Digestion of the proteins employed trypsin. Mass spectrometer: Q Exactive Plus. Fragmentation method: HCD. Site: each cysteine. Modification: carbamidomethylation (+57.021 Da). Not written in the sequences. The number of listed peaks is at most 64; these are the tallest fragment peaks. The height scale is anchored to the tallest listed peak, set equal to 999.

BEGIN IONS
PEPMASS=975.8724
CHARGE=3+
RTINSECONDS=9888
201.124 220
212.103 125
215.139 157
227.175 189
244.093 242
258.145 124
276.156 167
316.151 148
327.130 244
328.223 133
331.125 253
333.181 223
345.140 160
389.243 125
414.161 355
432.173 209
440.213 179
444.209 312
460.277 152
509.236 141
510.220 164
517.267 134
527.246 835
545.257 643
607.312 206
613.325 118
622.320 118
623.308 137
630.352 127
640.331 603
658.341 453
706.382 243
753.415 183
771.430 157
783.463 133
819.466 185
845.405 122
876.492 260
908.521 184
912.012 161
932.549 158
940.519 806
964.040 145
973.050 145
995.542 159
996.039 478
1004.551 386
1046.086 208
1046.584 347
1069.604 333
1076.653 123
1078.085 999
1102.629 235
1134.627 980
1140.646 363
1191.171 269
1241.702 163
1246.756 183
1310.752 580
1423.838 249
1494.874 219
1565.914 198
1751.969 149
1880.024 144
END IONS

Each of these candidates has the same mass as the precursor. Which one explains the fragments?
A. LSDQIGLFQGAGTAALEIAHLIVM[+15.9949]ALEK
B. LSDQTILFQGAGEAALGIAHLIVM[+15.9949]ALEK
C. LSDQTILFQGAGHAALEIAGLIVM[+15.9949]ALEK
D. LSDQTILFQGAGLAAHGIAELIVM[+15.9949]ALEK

Which one? B, LSDQTILFQGAGEAALGIAHLIVM[+15.9949]ALEK. Tally of matched b and y ions: 13 for A, 30 for B, 23 for C and 23 for D.

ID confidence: 0.99
Annotation:
m/z 201.124: b(2)+
m/z 215.139: internal TI
m/z 227.175: internal IL
m/z 244.093: internal DQ
m/z 258.145: y(2)-H2O+
m/z 276.156: y(2)+
m/z 316.151: b(3)+
m/z 327.130: internal DQT-H2O
m/z 328.223: internal TIL
m/z 331.125: internal SDQ
m/z 345.140: internal DQT
m/z 389.243: y(3)+
m/z 432.173: internal SDQT
m/z 444.209: b(4)+
m/z 460.277: y(4)+
m/z 517.267: a(5)+
m/z 527.246: b(5)-H2O+
m/z 545.257: b(5)+
m/z 607.312: y(5)+
m/z 640.331: b(6)-H2O+
m/z 658.341: b(6)+
m/z 706.382: y(6)+
m/z 753.415: b(7)-H2O+
m/z 771.430: b(7)+
m/z 783.463: y(15)++
m/z 819.466: y(7)+
m/z 876.492: y(17)++
m/z 908.521: y(19)-CH4SO++
m/z 912.012: y(18)++
m/z 932.549: y(8)+
m/z 940.519: y(19)++
m/z 995.542: y(20)-H2O++
m/z 996.039: y(20)-NH3++
m/z 1004.551: y(20)++
m/z 1046.086: y(21)-CH4SO++
m/z 1046.584: y(21)-CH4SO++ M+1
m/z 1069.604: y(9)+
m/z 1076.653: y(10)-CH4SO+
m/z 1078.085: y(21)++
m/z 1102.629: y(22)-CH4SO++
m/z 1134.627: y(22)++
m/z 1140.646: y(10)+
m/z 1191.171: y(23)++
m/z 1241.702: y(24)++
m/z 1246.756: y(12)-CH4SO+
m/z 1310.752: y(12)+
m/z 1423.838: y(13)+
m/z 1494.874: y(14)+
m/z 1565.914: y(15)+
m/z 1751.969: y(17)+
m/z 1880.024: y(19)+